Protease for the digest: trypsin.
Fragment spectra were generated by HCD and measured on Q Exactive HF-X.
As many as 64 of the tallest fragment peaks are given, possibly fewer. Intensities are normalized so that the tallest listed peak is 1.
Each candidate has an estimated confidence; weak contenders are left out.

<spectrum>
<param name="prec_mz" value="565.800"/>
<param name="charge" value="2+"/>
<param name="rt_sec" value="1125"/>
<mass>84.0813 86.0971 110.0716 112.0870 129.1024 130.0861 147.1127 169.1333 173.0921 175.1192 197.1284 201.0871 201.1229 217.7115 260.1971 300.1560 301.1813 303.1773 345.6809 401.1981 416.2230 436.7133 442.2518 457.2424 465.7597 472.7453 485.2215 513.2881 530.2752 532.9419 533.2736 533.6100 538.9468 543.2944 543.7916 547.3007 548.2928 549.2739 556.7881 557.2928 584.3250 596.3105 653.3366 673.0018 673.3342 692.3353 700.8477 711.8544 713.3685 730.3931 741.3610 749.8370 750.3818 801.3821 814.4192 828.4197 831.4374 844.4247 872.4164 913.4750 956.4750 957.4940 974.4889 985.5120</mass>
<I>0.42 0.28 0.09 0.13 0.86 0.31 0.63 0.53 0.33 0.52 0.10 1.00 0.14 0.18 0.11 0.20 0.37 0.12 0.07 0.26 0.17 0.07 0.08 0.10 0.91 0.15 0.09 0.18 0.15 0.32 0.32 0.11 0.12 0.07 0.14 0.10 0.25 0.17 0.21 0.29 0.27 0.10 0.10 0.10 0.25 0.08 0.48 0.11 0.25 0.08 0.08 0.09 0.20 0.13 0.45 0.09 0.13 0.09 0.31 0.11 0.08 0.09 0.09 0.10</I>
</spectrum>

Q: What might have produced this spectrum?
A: AEVTEAARQR
Posterior probability: 0.99
Could also be: none

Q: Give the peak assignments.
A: b2 (201.09) | y8++ (465.76) | y1 (175.12) | y7-NH3 (814.42) | y5++ (301.18) | a2 (173.09) | parent-NH3++ (557.29) | y5-NH3 (584.33) | b4 (401.20) | y6-NH3 (713.37) | parent-H2O++ (556.79) | b3 (300.16) | y4-NH3 (513.29) | y7++ (416.22) | y9++ (530.28) | int. VT (201.12) | immonium R-NH3 (112.09) | y7 (831.44) | y2 (303.18) | y8-NH3 (913.48) | y8-NH3++ (457.24) | b8 (828.42) | y3-NH3 (442.25) | b9 (956.48) | y6 (730.39)

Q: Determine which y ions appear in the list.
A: y1, y2, y5, y6, y7, y8 and y9.